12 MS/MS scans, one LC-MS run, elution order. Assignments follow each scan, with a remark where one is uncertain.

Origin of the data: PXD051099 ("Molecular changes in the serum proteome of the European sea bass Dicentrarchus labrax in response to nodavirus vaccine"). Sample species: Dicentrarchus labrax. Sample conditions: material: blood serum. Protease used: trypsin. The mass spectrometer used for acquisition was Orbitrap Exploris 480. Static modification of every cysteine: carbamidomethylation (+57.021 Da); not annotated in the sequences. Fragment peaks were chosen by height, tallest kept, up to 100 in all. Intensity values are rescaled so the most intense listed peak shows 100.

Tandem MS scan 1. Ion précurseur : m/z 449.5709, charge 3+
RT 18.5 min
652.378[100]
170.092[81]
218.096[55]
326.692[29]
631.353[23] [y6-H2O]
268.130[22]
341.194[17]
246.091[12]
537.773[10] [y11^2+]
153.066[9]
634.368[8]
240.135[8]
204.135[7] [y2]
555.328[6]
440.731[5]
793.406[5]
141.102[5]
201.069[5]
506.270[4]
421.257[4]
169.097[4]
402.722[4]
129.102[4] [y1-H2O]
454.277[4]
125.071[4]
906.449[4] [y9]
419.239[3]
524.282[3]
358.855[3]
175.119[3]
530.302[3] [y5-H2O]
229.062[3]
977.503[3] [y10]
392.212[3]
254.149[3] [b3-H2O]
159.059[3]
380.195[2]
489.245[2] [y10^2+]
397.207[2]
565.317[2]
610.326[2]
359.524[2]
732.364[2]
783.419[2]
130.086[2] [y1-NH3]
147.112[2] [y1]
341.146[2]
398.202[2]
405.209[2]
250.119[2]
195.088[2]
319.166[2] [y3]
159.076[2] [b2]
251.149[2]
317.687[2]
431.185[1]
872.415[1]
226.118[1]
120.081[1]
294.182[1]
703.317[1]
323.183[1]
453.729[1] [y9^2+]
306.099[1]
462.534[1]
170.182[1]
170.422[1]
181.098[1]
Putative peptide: ASLPAGAETTKDGK with an M+1 precursor
Assignment confidence: probable, 85%
Competing matches: something else - unlikely, 15%
Modified residues: none | Matched intensity: 13% | Cleavages seen: 7 of 13 | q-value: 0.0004

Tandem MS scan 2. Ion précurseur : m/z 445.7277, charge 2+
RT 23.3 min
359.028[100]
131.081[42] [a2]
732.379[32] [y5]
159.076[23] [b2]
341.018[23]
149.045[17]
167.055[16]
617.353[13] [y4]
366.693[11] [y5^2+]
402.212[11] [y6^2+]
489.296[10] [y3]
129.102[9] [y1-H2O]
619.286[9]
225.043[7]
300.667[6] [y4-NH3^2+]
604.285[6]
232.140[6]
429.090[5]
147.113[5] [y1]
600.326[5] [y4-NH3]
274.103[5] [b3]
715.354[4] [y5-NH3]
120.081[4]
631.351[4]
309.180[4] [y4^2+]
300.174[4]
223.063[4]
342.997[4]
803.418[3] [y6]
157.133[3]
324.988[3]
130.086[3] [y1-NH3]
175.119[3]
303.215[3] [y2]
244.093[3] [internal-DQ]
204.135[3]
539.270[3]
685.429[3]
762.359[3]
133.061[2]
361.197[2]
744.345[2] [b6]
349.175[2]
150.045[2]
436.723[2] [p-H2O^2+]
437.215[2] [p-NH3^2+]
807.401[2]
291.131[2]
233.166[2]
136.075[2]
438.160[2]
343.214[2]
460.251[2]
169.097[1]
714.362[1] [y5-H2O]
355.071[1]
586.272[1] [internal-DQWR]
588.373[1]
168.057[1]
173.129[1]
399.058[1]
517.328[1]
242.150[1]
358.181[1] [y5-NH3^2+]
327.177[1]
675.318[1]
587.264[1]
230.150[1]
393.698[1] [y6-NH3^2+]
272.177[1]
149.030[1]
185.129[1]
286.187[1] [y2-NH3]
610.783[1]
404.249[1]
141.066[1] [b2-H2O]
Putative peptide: SADQWRK
Assignment confidence: confident, 99%
Modified residues: none | Error: +0.3 ppm | Matched intensity: 43% | Cleavages seen: 6 of 6 | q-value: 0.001

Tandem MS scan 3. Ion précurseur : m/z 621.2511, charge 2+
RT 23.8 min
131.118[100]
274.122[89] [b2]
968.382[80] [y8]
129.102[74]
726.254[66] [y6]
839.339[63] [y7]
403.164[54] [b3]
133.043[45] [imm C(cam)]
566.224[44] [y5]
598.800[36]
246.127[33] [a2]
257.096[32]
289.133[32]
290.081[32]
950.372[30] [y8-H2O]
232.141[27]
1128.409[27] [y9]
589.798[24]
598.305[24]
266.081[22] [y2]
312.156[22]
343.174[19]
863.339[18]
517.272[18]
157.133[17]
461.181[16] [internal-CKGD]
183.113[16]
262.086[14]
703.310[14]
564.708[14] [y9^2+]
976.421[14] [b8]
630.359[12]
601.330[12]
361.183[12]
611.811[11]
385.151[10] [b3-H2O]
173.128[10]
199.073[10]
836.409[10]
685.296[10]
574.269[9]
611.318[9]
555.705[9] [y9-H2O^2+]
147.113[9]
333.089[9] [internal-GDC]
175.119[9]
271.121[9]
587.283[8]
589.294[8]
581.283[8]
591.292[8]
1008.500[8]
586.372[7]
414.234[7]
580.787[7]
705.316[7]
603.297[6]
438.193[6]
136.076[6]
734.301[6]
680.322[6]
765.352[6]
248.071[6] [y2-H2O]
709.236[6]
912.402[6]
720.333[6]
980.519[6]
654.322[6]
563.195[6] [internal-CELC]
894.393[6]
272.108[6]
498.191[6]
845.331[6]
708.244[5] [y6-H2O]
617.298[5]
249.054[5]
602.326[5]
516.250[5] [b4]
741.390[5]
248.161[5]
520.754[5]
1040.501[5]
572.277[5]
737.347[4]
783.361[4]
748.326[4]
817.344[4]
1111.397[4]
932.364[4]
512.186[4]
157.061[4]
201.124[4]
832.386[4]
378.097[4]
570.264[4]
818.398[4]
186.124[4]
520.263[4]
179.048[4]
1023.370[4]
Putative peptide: LCELCKGDCS
Assignment confidence: confident, 99%
Modified residues: only the fixed ones | Error: -0.8 ppm | Matched intensity: 42% | Cleavages seen: 6 of 9 | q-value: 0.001

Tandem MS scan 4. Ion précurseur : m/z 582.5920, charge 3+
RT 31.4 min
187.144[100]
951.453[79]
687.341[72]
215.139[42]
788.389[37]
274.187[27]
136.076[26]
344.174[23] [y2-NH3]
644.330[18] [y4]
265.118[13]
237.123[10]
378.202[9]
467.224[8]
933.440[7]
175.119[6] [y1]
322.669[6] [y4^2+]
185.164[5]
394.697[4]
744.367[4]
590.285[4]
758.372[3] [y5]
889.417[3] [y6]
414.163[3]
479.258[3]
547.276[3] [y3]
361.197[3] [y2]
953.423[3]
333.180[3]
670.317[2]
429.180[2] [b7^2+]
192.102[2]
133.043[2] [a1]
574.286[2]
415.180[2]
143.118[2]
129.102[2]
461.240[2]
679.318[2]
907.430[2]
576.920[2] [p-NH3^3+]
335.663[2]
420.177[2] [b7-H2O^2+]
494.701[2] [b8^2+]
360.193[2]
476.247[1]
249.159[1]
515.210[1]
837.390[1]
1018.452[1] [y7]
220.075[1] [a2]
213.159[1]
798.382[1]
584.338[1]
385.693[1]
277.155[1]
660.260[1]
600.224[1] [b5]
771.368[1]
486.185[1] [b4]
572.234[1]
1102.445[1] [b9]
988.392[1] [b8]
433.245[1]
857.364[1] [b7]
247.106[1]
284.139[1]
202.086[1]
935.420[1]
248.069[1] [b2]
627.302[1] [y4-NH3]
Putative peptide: CSHTNKEMNPWWR
Assignment confidence: probable, 90%
Modified residues: only the fixed ones | Error: -1.2 ppm | Matched intensity: 14% | Cleavages seen: 10 of 12 | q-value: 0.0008

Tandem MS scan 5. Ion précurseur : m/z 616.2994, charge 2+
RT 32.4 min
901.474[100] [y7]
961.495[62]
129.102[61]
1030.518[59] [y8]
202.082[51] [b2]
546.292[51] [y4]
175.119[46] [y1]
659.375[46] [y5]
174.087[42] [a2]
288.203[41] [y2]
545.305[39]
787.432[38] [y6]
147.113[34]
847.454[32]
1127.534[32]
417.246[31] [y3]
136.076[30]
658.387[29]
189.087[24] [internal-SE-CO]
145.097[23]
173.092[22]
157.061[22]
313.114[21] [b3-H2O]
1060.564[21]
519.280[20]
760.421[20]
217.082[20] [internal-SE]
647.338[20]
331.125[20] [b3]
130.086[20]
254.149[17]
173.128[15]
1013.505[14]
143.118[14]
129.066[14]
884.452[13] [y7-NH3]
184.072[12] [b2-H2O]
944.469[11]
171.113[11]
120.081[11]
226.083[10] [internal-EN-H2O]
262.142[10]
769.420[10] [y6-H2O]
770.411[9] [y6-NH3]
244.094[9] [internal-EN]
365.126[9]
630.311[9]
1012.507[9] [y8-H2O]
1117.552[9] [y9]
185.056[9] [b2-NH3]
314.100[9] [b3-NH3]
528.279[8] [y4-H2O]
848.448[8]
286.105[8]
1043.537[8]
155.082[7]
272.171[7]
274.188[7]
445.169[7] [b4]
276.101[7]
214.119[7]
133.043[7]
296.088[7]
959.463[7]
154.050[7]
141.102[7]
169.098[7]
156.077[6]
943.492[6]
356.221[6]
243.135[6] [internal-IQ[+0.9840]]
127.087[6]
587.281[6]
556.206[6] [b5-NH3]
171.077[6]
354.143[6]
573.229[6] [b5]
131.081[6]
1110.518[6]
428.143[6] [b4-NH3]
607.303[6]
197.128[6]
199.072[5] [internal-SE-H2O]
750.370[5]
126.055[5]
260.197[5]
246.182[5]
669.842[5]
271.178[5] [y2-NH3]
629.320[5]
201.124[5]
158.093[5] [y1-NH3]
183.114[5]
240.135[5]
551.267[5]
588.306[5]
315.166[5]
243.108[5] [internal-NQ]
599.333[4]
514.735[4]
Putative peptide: NSENQIQ[+0.9840]ELR
Assignment confidence: probable, 90%
Modified residues: deamidation on Q7 | Error: +0.2 ppm | Matched intensity: 47% | Cleavages seen: 9 of 9 | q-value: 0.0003

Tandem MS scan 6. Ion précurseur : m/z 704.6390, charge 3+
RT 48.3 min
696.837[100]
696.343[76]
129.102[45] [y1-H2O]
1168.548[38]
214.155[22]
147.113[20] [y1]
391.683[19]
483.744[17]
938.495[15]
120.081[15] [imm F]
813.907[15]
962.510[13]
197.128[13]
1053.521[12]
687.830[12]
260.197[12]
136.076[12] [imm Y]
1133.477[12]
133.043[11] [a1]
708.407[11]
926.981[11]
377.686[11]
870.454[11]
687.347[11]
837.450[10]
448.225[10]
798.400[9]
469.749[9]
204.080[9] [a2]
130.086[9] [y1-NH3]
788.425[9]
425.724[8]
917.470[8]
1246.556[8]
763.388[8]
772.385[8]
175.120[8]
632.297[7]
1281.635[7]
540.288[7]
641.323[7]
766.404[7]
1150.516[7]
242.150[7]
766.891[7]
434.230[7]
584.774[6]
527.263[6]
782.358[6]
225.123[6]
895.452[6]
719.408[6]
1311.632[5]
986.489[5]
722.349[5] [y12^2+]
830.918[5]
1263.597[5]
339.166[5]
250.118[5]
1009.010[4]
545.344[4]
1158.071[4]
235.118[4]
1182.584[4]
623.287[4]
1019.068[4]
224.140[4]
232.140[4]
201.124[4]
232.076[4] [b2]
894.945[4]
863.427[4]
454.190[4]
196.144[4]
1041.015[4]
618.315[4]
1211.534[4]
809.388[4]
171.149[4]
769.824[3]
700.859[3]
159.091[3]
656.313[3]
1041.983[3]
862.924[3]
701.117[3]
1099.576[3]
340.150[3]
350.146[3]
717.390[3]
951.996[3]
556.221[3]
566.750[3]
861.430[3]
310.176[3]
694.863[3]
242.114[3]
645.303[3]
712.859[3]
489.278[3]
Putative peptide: CACFEGFYGEKCEQVVK with an M+1 precursor
Assignment confidence: unlikely, 25%
Competing matches: LEPQHMREM[+15.9949]VDCMYEK - unlikely, 5%; something else - likely, 70%
The fragments do not clearly separate these candidates.

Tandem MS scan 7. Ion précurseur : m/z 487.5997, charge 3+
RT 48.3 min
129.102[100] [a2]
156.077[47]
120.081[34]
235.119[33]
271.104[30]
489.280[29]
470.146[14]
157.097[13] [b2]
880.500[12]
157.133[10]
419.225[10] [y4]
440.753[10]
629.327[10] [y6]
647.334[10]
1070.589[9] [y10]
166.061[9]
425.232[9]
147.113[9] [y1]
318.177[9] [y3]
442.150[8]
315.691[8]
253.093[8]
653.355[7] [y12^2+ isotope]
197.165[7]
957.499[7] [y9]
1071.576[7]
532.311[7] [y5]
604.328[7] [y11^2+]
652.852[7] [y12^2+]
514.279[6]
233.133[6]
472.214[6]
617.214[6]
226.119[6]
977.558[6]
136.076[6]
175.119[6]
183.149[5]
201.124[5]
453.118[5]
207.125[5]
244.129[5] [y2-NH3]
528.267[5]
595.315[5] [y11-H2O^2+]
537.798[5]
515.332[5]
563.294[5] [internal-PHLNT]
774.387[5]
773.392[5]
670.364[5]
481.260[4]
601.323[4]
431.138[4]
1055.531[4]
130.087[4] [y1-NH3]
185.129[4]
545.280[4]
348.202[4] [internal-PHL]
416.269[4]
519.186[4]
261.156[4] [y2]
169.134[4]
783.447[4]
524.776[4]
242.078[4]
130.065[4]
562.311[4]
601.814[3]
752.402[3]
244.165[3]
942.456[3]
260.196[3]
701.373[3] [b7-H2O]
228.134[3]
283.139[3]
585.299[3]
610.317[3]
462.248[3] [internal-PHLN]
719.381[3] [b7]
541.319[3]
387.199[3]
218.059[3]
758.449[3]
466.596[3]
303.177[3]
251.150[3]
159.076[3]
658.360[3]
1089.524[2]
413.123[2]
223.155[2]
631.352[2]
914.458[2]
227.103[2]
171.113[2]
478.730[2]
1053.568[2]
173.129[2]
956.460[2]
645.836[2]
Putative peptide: GVPHLNTLD[-18.0106]LTGNK
Assignment confidence: possible, 55%
Competing matches: GVPHLNT[-18.0106]LDLTGNK - unlikely, 30%; something else - unlikely, 15%
Same sequence; the site is what is uncertain.

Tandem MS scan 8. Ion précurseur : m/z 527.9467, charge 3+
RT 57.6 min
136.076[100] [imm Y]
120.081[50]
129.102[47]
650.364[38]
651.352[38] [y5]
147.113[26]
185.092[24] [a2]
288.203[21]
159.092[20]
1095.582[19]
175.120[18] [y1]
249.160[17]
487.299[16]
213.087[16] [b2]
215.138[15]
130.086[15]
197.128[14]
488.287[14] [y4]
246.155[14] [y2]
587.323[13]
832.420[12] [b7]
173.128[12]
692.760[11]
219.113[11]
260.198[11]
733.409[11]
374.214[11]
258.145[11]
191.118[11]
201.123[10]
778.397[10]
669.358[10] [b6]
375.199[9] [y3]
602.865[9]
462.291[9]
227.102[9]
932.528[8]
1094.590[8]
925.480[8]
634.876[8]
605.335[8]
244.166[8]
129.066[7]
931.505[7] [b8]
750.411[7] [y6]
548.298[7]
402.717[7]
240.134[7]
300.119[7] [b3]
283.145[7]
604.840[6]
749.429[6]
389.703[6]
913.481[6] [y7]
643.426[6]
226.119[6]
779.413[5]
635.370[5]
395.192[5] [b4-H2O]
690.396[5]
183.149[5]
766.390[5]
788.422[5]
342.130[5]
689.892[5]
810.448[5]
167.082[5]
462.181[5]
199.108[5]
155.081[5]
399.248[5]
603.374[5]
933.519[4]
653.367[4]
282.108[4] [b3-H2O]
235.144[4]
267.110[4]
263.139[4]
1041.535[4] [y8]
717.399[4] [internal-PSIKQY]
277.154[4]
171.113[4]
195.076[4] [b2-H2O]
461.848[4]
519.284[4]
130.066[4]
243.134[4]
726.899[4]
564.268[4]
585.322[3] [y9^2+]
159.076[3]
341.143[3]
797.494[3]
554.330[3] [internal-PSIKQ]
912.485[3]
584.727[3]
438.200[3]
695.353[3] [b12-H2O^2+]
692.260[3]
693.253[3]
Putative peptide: DPSIKQYVYLQ[+0.9840]AR
Assignment confidence: probable, 95%
Modified residues: deamidation on Q11 | Error: -1.0 ppm | Matched intensity: 31% | Cleavages seen: 11 of 12 | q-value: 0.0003

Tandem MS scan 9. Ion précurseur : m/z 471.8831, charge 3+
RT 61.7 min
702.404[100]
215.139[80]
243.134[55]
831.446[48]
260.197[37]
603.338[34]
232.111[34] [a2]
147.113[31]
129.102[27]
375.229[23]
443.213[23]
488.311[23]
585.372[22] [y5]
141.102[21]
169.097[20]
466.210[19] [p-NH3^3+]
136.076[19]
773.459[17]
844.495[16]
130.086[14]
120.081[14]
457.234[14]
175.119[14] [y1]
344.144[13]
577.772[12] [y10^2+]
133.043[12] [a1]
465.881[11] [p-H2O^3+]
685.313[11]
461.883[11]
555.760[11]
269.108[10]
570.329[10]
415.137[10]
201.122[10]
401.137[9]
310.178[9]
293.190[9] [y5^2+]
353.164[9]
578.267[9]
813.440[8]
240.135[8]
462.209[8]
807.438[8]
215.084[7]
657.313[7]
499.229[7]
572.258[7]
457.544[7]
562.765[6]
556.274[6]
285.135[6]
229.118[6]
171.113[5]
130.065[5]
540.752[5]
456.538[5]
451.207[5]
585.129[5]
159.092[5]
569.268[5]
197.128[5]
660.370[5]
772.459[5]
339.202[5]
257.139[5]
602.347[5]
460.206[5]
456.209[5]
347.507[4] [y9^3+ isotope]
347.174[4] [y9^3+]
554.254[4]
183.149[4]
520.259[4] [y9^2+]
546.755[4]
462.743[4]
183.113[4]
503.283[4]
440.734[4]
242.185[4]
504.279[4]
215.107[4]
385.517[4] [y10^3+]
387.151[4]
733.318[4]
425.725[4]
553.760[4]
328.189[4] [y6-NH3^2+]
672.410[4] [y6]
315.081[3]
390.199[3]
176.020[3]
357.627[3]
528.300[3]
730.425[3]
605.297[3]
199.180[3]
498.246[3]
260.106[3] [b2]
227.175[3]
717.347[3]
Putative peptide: CVDDTLSPISIR and a calcium ion in place of two protons (+37.947 Da), position not fixed by the fragments
Assignment confidence: likely, 70%
Competing matches: something else - unlikely, 30%

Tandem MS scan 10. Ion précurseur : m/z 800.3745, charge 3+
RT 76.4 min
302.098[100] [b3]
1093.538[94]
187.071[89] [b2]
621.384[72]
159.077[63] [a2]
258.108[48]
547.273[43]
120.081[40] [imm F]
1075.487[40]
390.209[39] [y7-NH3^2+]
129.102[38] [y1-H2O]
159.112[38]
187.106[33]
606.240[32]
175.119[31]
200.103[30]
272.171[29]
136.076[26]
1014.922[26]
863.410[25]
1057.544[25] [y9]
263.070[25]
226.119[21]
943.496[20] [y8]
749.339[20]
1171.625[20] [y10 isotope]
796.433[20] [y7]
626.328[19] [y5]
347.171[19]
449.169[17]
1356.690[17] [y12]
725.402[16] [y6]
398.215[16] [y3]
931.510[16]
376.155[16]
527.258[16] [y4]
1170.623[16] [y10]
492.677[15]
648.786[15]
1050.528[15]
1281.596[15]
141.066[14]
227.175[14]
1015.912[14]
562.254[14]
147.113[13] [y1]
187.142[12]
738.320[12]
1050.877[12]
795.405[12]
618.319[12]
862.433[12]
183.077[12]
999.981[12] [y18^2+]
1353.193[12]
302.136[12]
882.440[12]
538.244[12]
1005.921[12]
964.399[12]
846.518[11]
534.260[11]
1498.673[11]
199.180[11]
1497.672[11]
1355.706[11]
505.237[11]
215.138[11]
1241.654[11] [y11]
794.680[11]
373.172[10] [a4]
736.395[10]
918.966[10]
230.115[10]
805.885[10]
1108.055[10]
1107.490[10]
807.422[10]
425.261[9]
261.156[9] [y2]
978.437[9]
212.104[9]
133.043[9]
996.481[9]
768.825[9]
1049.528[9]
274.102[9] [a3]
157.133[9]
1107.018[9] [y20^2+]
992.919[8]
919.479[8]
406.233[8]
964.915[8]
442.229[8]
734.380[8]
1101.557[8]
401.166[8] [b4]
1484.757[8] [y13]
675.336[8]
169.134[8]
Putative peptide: DADVNDEGVQN[+0.9840]ALNFAVVEHNK
Assignment confidence: possible, 60%
Competing matches: DADVNDEGVQ[+0.9840]NALNFAVVEHNK - unlikely, 30%; DADVN[+0.9840]DEGVQNALNFAVVEHNK - unlikely, 5%
Same sequence; the site is what is uncertain.

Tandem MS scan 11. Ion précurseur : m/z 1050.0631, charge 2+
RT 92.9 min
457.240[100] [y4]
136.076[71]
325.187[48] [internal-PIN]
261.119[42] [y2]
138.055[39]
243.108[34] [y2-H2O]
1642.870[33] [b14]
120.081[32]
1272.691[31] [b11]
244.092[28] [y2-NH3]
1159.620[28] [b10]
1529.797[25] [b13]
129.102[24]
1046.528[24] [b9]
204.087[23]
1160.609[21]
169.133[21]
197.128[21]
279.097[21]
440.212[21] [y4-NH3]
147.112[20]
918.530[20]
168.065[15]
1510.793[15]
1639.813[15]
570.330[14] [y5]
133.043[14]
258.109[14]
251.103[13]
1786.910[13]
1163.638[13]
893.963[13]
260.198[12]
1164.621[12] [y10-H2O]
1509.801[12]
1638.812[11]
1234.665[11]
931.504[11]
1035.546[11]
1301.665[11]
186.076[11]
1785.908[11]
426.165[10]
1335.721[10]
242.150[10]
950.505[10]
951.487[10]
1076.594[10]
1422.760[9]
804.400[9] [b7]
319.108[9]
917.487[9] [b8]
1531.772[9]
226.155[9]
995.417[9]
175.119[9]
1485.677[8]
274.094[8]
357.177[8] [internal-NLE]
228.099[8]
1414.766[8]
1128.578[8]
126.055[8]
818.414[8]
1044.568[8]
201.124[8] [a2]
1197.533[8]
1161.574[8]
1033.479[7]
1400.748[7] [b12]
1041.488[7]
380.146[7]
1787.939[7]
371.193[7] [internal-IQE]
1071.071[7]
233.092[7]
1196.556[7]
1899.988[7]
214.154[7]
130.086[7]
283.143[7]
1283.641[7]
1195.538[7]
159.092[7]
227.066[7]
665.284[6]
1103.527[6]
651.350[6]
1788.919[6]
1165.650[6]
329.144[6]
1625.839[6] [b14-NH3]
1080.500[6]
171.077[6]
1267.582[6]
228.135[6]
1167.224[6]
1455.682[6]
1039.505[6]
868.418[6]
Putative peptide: DIPINHNLELIQELPVQN
Assignment confidence: confident, 99%
Modified residues: none | Error: +2.8 ppm | Matched intensity: 35% | Cleavages seen: 9 of 17 | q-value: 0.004

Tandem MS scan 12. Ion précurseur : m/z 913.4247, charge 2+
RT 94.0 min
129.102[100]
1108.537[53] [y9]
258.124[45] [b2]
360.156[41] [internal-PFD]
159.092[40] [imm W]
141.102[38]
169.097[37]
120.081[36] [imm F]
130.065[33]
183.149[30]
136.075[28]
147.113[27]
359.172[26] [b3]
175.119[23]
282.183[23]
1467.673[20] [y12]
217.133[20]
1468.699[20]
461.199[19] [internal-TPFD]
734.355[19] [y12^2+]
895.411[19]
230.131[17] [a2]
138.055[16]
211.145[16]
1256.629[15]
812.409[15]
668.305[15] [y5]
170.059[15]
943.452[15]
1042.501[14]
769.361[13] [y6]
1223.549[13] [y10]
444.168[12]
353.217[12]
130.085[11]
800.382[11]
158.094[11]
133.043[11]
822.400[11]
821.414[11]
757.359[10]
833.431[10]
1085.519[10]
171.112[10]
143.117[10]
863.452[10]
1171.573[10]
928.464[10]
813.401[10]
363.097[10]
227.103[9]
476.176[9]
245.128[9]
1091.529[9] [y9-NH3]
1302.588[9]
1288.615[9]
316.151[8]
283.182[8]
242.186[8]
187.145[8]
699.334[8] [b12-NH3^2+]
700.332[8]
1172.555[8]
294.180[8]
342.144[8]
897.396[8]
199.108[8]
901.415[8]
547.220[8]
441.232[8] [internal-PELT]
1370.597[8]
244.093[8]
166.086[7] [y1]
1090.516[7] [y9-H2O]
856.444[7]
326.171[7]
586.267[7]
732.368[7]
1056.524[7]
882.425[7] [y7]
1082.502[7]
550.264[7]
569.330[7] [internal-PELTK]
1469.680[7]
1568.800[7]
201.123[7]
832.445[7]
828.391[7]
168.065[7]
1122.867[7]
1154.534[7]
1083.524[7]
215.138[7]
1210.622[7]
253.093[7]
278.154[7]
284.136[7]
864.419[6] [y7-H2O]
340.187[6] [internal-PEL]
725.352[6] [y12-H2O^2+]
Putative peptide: WATPFDPELTKQDMF
Assignment confidence: confident, 99%
Modified residues: none | Error: -2.4 ppm | Matched intensity: 30% | Cleavages seen: 8 of 14 | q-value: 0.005